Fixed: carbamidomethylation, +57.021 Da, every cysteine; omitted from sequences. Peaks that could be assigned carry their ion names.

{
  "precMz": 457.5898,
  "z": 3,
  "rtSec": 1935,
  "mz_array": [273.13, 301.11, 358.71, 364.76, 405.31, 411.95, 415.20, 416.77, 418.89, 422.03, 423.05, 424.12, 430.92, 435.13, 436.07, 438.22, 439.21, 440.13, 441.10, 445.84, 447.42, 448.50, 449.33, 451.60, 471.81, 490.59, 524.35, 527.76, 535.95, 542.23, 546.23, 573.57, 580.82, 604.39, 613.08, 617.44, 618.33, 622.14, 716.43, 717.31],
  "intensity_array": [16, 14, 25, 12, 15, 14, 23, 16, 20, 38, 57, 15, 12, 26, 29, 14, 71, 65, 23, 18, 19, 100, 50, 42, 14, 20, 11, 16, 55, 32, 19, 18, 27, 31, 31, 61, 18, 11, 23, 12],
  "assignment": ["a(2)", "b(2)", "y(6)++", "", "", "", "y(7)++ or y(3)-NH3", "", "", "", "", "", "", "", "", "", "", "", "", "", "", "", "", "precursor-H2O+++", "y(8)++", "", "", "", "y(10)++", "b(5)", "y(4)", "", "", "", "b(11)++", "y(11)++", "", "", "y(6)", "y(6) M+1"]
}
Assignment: HYGALIGLNREK (confidence 99%)
Molecular formula: C61H99N19O17 | Precursor mass error: +0.7 ppm | Bonds covered: 7 of 11 | Residues the ladder does not order: G3-A4, G7-L8, N9-E11

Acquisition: Proteins were proteolysed with trypsin. The fragments were produced by CID. Expect fragment mass errors of up to 0.5 m/z.